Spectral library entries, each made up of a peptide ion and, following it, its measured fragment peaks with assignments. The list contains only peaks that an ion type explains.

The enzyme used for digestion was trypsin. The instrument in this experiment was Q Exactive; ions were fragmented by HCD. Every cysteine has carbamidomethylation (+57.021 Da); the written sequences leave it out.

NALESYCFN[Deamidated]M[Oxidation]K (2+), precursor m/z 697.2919
120.081	14	immonium F
129.102	34	y1-H2O
130.086	19	y1-NH3
136.076	36	immonium Y
147.113	20	y1
158.092	94	a2
185.128	14	int(AL)
186.088	82	b2
230.149	14	y2-CH4SO
282.143	15	b3-NH3
294.148	100	y2
299.172	61	b3
409.177	25	y3
556.245	13	y4
652.279	15	y5-CH4SO
716.273	15	y5
902.368	25	y7-CH4SO
966.365	22	y7
1031.410	28	y8-CH4SO
1095.410	16	y8
1144.498	23	y9-CH4SO
Est. probability: 99%

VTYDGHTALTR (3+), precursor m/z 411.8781
110.072	46	immonium H
136.076	100	immonium Y
173.129	59	a2
175.119	50	y1
195.087	22	int(GH)
201.124	15	b2
310.115	17	int(DGH)
340.696	24	y6-H2O(2+)
349.700	25	y6(2+)
369.206	30	y7-H2O(2+)
378.212	18	y7(2+)
389.251	14	y3
426.719	27	y8-H2O(2+)
435.723	36	y8(2+)
460.288	43	y4
508.748	14	y9-NH3(2+)
558.773	15	y10-H2O(2+)
561.336	98	y5
567.779	18	y10(2+)
698.391	24	y6
755.414	43	y7
870.442	69	y8
Est. probability: 99%

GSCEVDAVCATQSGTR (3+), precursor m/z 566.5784
117.066	7	a2
133.043	59	immonium C(cam)
145.061	7	b2
175.119	12	y1
187.072	7	int(DA)
204.081	17	int(CA-CO)
232.075	11	int(CA)
286.139	13	int(VDA)
287.082	16	b3-H2O
290.081	20	int(CE)
333.122	8	int(CAT)
333.189	18	y3
389.150	10	int(CEV)
420.220	49	y4
431.697	16	y8-H2O(2+)
434.130	12	b4
515.194	7	b5-H2O
531.257	12	y5-NH3
533.201	10	b5
548.280	43	y5
630.219	7	b6-H2O
648.229	8	b6
649.326	78	y6
701.259	18	b7-H2O
719.269	28	b7
720.367	73	y7
818.337	10	b8
862.386	26	y8-H2O
863.374	13	y8-NH3
880.395	100	y8
Est. probability: 99%

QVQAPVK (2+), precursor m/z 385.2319
101.071	45	a1
129.103	53	y1-H2O
130.087	52	y1-NH3
141.102	7	int(AP-CO)
147.113	82	y1
169.097	12	int(AP)
169.133	31	int(PV-CO)
197.128	16	int(PV)
200.139	35	a2
210.124	19	b2-H2O
211.108	26	b2-NH3
228.134	14	b2
246.182	17	y2
338.182	21	b3-H2O
339.166	42	b3-NH3
343.234	100	y3
376.227	59	precursor-H2O(2+)
409.220	87	b4-H2O
414.271	65	y4
506.271	14	b5-H2O
525.304	69	y5-NH3
542.330	27	y5
605.341	17	b6-H2O
641.395	10	y6
Est. probability: 99%